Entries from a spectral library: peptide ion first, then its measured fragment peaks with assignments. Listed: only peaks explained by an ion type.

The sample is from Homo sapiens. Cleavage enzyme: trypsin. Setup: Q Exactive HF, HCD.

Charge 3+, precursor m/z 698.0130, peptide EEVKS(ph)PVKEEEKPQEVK
129.103 202 <y1-H2O>;
147.113 68 <y1>;
228.171 45 <y2-H2O>;
231.098 38 <a2>;
241.082 30 <b2-H2O>;
246.181 126 <y2>;
259.093 81 <b2>;
555.278 35 <b5-H3PO4>;
558.283 36 <y9 2+>;
600.336 109 <y5>;
611.984 74 <y15 3+>;
622.330 85 <y10 2+>;
665.354 487 <p-H3PO4 3+>;
692.009 999 <p-H2O 3+>;
720.391 137 <y12 2+>;
728.431 33 <y6>;
754.902 122 <y13-H3PO4 2+>;
803.890 59 <y13 2+>;
818.949 62 <y14-H3PO4 2+>;
857.473 36 <y7>;
867.939 48 <y14 2+>;
868.484 42 <y15-H3PO4 2+>;
874.939 33 <b15-H3PO4 2+>;
914.923 53 <b15-H2O 2+>;
917.472 45 <y15 2+>;
923.928 50 <b15 2+>;
964.457 35 <b16-H2O 2+>;
986.516 32 <y8>;
1115.559 48 <y9>
Probability correct: 99%

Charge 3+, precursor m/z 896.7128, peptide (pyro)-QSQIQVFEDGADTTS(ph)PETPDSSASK
120.081 70 <immonium F>;
147.113 61 <y1>;
200.140 49 <internal-QV-CO>;
227.103 53 <internal-PE>;
228.135 67 <internal-QV>;
234.145 147 <y2>;
242.150 99 <internal-QI>;
277.118 52 <internal-FE>;
305.182 93 <y3>;
309.120 500 <b3-H2O>;
327.130 999 <b3>;
328.151 57 <internal-PET>;
392.214 72 <y4>;
412.219 421 <a4>;
440.214 704 <b4>;
457.241 73 <internal-SQIQ>;
479.246 122 <y5>;
509.739 167 <y10 2+>;
544.249 121 <y11-H3PO4 2+>;
568.273 376 <b5>;
667.342 538 <b6>;
691.326 664 <y7>;
792.374 255 <y8>;
814.410 64 <b7>;
921.418 59 <y9>;
1018.469 330 <y10>;
1087.492 73 <y11-H3PO4>;
1185.468 70 <y11>;
1286.515 56 <y12>
Probability correct: 99%